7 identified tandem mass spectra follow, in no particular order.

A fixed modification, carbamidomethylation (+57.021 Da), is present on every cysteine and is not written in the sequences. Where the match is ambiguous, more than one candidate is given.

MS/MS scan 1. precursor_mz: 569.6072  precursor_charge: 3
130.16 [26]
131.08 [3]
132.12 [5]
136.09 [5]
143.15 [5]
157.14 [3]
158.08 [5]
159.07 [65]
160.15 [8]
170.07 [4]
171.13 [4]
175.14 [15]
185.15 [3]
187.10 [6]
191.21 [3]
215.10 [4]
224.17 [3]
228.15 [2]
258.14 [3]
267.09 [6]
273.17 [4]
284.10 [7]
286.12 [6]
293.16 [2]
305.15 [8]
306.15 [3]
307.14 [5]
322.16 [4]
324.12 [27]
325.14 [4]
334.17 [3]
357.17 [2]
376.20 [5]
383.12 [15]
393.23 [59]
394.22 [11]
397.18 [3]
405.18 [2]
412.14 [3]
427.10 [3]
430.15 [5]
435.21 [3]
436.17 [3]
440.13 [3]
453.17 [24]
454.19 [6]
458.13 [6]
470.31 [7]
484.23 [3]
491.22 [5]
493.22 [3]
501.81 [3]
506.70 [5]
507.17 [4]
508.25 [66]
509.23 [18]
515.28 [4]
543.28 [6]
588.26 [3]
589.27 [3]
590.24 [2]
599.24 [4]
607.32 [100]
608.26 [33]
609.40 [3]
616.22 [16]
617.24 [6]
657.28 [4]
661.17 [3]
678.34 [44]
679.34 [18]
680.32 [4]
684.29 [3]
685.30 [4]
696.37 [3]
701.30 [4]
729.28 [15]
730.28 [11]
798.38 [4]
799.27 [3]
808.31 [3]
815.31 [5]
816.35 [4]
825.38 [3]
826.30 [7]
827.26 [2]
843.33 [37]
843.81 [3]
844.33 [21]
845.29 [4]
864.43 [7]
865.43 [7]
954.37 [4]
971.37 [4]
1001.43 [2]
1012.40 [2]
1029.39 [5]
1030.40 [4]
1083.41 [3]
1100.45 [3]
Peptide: WHEYLNWAVDAFR 0.99
Precursor error: -0.2 ppm
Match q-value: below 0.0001
Order taken from the database: W1-H2
Peak annotations:
y1: 175.14
y2: 322.16
y3: 393.23
y4: 508.25
y5: 607.32
y6: 678.34
y7: 864.43
b2: 324.12
b3: 453.17
b4: 616.22
b5: 729.28
b6: 843.33
b7: 1029.39
b8: 1100.45
y1-H2O: 157.14
y1-NH3: 158.08
y2-NH3: 305.15
y3-NH3: 376.20
y4-NH3: 491.22
y5-H2O: 589.27
imm. Y: 136.09
imm. W: 159.07
y3 isotope: 394.22
b3 isotope: 454.19
y4 isotope: 509.23
y5 isotope: 608.26
b4 isotope: 617.24
y6 isotope: 679.34
b7 isotope: 1030.40

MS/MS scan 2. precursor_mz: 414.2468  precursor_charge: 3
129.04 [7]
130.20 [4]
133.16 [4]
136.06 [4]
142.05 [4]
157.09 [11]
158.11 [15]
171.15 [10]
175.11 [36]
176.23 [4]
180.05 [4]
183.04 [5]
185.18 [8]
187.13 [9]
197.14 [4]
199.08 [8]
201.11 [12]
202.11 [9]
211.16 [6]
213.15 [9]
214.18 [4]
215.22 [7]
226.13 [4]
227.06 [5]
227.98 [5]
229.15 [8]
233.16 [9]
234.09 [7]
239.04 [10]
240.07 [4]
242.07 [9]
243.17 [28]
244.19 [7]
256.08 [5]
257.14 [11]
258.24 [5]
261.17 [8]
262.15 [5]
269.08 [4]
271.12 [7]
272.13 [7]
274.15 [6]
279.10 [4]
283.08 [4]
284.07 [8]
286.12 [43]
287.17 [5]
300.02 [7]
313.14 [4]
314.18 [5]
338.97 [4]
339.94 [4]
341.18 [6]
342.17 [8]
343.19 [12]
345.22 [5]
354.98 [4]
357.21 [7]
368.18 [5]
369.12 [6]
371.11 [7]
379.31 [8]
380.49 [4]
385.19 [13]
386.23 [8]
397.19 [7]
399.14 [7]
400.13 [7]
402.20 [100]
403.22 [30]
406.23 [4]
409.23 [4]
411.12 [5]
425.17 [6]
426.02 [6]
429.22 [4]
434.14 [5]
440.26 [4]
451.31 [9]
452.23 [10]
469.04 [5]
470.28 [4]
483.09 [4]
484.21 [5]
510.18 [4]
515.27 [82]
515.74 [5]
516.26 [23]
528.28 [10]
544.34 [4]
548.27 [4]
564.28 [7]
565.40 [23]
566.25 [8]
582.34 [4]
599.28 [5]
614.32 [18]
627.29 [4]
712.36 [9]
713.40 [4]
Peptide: LEVGEVVIGAVR 0.99
Precursor error: -0.1 ppm
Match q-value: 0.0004
Order taken from the database: L1-E2
Peak annotations:
y1: 175.11
y2: 274.15
y3: 345.22
y4: 402.20
y5: 515.27
y6: 614.32
b2: 243.17
b3: 342.17
b4: 399.14
b5: 528.28
b6: 627.29
y1-H2O: 157.09
y1-NH3: 158.11
y2-NH3: 257.14
y4-NH3: 385.19
y4 isotope: 403.22

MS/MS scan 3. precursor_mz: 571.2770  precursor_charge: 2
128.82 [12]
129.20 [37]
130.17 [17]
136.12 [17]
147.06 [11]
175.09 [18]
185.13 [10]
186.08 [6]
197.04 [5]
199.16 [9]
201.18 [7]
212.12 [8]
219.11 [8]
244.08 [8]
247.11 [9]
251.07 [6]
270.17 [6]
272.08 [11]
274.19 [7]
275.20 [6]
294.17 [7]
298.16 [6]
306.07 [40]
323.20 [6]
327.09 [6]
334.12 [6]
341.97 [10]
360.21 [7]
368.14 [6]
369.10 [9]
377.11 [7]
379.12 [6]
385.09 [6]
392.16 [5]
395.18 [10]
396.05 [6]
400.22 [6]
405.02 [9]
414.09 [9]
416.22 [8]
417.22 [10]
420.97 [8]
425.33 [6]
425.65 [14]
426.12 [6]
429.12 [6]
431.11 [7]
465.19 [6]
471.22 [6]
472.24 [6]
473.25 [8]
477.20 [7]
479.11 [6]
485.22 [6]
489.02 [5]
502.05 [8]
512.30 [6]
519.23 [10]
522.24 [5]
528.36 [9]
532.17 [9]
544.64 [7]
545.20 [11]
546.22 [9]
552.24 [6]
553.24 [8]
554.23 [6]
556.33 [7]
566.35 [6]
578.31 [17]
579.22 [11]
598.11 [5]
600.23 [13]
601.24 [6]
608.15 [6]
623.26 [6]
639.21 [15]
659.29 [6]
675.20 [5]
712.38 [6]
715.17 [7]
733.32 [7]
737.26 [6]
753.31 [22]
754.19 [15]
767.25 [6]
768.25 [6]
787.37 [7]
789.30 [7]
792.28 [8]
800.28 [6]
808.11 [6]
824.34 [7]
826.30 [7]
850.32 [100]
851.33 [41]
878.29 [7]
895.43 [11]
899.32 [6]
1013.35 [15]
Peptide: KYPNFADMR 0.99
Precursor error: +0.7 ppm
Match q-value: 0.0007
Order taken from the database: F5-D7
Peak annotations:
y1: 175.09
y2: 306.07
y5: 639.21
y6: 753.31
y7: 850.32
y7++: 425.65
y8: 1013.35
b2-H2O: 274.19
b4-H2O: 485.22
imm. Y: 136.12
y7 isotope: 851.33

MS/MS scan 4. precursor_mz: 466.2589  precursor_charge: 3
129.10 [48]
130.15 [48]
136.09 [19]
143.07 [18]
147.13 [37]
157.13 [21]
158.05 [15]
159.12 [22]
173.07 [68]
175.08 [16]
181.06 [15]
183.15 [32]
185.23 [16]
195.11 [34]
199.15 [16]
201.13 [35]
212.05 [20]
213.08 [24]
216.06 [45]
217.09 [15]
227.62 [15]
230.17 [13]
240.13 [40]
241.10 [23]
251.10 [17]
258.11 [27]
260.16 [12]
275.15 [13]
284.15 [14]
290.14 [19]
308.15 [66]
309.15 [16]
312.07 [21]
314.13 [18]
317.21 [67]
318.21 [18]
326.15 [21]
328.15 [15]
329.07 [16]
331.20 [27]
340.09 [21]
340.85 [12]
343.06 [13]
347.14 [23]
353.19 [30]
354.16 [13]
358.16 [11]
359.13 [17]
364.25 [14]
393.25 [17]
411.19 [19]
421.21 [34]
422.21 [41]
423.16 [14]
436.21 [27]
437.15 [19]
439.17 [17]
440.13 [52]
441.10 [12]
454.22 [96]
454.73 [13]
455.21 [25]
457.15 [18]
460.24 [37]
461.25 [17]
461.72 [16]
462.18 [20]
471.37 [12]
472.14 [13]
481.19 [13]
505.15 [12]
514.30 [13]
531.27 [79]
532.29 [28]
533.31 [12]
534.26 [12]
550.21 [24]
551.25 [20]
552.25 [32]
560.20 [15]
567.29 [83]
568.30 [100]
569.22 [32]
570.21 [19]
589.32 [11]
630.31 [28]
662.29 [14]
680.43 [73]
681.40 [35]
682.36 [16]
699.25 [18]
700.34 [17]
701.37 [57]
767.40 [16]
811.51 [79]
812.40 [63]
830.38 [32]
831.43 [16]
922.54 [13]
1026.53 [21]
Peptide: QEISQMLLHGIK 0.99
Precursor error: +0.3 ppm
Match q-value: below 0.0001
Order taken from the database: Q1-E2, S4-Q5
Peak annotations:
y1: 147.13
y2: 260.16
y3: 317.21
y4: 454.22
y5: 567.29
y6: 680.43
y7: 811.51
y9: 1026.53
b2: 258.11
b6++: 359.13
b7: 830.38
b8++: 472.14
y1-H2O: 129.10
y4-H2O: 436.21
b2-H2O: 240.13
b3-H2O: 353.19
b5-H2O: 568.30
y4++ or y6+++: 227.62
precursor-H2O+++: 460.24
b5-H2O isotope: 569.22
y6 isotope: 681.40
b7 isotope: 831.43

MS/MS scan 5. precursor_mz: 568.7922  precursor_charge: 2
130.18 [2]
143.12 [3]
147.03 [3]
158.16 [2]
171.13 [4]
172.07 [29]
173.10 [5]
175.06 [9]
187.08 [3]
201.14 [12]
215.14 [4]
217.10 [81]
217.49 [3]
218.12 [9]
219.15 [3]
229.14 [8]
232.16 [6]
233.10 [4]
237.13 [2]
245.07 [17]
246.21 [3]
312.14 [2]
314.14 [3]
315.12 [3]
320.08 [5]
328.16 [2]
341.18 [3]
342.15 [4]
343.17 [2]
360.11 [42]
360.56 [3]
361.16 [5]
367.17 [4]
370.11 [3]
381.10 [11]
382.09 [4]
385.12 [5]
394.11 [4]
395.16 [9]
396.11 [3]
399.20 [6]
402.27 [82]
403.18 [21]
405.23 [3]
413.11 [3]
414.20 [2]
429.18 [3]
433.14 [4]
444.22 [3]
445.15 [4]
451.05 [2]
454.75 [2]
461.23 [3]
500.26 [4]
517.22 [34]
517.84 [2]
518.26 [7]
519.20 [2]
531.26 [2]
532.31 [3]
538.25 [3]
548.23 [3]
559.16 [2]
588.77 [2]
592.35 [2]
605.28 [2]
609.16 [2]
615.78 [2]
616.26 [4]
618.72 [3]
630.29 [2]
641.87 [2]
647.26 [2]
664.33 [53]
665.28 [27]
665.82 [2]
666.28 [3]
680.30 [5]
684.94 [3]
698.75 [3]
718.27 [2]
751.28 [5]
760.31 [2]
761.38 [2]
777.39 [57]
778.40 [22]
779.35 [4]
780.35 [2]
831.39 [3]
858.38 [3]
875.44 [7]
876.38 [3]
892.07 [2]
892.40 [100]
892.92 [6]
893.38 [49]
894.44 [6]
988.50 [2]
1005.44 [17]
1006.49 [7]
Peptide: MLDLFDGIGR 0.99
Precursor error: +0.2 ppm
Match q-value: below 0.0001
Order taken from the database: G7-I8
Peak annotations:
y1: 175.06
y2: 232.16
y4: 402.27
y5: 517.22
y6: 664.33
y7: 777.39
y8: 892.40
y9: 1005.44
b2: 245.07
b3: 360.11
y3-NH3: 328.16
y6-NH3: 647.26
y7-NH3: 760.31
y9-NH3: 988.50
b3-H2O: 342.15
a2: 217.10
y4 isotope: 403.18
y6 isotope: 665.28
y7 isotope: 778.40
y9 isotope: 1006.49

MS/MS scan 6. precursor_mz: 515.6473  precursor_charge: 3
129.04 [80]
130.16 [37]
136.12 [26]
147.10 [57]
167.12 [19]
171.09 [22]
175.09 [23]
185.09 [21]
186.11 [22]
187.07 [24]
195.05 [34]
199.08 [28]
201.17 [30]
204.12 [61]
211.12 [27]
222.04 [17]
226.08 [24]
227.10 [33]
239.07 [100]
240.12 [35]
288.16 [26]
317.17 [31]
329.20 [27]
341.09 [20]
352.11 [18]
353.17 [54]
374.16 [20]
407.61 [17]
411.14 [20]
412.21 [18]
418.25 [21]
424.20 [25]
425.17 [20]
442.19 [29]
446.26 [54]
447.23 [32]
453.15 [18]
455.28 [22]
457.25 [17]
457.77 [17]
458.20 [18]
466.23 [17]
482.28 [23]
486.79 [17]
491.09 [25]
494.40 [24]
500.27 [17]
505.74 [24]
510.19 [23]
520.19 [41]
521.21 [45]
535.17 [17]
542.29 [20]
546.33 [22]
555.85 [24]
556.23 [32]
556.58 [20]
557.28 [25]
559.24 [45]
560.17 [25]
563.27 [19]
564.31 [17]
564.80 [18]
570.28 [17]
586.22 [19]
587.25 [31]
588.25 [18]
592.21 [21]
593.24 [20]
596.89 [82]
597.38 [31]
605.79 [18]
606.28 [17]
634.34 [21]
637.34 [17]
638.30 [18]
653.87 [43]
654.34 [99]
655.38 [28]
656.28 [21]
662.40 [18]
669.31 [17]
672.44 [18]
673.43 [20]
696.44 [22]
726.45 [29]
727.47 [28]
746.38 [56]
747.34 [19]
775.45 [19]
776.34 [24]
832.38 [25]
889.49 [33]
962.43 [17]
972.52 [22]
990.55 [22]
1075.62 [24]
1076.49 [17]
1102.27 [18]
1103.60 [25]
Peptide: THNPLRPVVLTIGK 0.99
Precursor error: +0.1 ppm
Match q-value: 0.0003
Order taken from the database: T1-H2, P4-L5, R6-V8, V9-L10
Peak annotations:
y1: 147.10
y2: 204.12
y3: 317.17
y4: 418.25
y11++: 596.89
y12++: 654.34
b2: 239.07
b3: 353.17
b5: 563.27
b8++: 458.20
y1-H2O: 129.04
y2-H2O: 186.11
y2-NH3: 187.07
a2: 211.12

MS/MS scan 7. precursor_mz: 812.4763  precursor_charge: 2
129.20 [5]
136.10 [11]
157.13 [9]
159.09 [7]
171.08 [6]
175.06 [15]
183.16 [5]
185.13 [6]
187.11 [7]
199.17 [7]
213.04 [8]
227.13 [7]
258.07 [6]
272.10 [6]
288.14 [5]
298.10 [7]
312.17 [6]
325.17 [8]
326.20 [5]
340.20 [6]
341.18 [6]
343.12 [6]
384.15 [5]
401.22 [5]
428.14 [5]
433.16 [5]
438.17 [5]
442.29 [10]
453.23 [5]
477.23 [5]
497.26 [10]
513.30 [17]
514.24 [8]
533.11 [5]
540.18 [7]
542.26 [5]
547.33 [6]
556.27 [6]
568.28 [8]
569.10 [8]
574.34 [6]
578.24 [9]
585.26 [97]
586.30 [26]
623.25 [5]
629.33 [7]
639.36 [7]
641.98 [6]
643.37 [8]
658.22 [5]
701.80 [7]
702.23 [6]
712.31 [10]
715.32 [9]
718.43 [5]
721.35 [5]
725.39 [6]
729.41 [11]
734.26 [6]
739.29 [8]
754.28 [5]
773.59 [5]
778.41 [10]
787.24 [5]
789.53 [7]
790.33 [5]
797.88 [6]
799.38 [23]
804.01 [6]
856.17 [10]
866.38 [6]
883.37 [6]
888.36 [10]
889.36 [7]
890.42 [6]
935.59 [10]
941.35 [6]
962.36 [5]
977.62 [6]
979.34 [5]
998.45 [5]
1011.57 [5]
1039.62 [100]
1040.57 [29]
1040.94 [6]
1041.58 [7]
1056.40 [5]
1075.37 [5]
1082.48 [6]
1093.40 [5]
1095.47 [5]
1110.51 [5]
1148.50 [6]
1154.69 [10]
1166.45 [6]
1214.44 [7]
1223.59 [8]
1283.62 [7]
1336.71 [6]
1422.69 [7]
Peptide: ALREDPELSVILLR 0.99
Precursor error: +1.5 ppm
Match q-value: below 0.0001
Order taken from the database: A1-L2, P6-S9
Peak annotations:
y1: 175.06
y2: 288.14
y3: 401.22
y9: 1039.62
y10: 1154.69
y10++: 578.24
y11: 1283.62
b2: 185.13
b3: 341.18
b5: 585.26
b9: 1011.57
b10: 1110.51
b11: 1223.59
b12: 1336.71
b4-NH3: 453.23
b5-NH3: 568.28
a2: 157.13
a4: 442.29
y4-NH3 or b9-H2O++: 497.26
b5 isotope: 586.30
y9 isotope: 1040.57

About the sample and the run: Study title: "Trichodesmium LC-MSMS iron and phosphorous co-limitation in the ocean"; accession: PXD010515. The sample analysed here came from Trichodesmium erythraeum IMS101. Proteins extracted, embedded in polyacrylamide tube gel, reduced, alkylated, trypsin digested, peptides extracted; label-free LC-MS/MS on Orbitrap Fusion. Experimental condition: strain: IMS101. The proteins underwent trypsin digestion. Instrument = Orbitrap Fusion. Fragment tolerance: 0.5 m/z.